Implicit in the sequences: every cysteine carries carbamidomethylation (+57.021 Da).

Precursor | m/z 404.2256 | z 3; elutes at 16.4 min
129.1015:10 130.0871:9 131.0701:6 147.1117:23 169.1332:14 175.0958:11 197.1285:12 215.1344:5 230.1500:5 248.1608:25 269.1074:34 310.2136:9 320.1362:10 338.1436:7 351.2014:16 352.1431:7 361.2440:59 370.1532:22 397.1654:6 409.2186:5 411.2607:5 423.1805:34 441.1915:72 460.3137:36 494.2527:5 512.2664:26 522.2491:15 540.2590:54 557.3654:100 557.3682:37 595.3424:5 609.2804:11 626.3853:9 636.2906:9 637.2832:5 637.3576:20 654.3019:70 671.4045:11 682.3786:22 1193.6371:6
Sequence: MHTAVNPVLTK (high)
PTMs: none
Precursor error: +0.8 ppm
Explained intensity: 79%
Backbone bonds with an ion: 9 of 10
Observed mass: 1209.655 Da
Order not shown by the fragments: M1-H2
Annotated peaks: 129.10 y1-H2O, 130.09 y1-NH3, 147.11 y1, 169.13 int PV-CO, 197.13 int PV, 230.15 y2-H2O, 248.16 y2, 269.11 b2, 310.21 int PVL, 352.14 b3-H2O, 361.24 y3, 370.15 b3, 409.22 int HTAV, 411.26 int PVLT, 423.18 b4-H2O, 441.19 b4, 460.31 y4, 512.27 a5, 522.25 b5-H2O, 540.26 b5, 557.37 y5, 636.29 b6-H2O, 637.28 b6-NH3, 654.30 b6, 671.40 y6

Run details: Sample: Bacillus thuringiensis. Proteolysis: trypsin. Tandem mass spectra were obtained on TripleTOF 6600.